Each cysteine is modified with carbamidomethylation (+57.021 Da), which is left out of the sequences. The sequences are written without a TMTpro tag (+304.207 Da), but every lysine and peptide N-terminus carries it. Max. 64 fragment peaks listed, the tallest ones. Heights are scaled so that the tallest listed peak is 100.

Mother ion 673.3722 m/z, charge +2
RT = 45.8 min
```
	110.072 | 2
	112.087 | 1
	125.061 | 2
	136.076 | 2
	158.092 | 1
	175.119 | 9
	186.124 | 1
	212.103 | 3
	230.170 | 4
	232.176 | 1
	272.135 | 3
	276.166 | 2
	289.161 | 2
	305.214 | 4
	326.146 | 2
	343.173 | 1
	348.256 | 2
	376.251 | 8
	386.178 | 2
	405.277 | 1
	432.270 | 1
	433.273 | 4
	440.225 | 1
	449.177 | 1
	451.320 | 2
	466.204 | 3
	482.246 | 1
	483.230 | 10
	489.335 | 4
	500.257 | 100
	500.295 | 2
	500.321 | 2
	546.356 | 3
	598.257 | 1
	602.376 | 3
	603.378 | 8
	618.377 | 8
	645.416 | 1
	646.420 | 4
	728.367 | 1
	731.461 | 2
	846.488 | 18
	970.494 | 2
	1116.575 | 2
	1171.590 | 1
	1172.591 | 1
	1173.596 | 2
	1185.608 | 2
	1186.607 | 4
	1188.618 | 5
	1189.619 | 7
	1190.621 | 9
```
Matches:
- ALEIDPNNR (confidence 0.99)
Elemental formula: C51[13C]7H97N15[15N]2O19; Observed mass: 1344.730 Da
Peak annotations: 112.087 imm. R-17, 158.092 y(1)-17, 175.119 y(1), 212.103 internal PN, 272.135 y(2)-17, 289.161 y(2), 305.214 intact tag, 326.146 internal PNN, 348.256 a(1), 376.251 b(1), 386.178 y(3)-17, 482.246 y(4)-18, 483.230 y(4)-17, 489.335 b(2), 500.257 y(4), 598.257 y(5)-17, 618.377 b(3), 728.367 y(6), 731.461 b(4), 846.488 b(5), 970.494 y(8)

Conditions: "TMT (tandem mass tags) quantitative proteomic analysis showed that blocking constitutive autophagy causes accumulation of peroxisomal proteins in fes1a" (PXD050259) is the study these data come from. Derived from Arabidopsis thaliana. Conditions of this sample: material: seedlings; medium: MS solid medium. enzyme=trypsin. Precursors were fragmented using HCD; instrument: Q Exactive HF.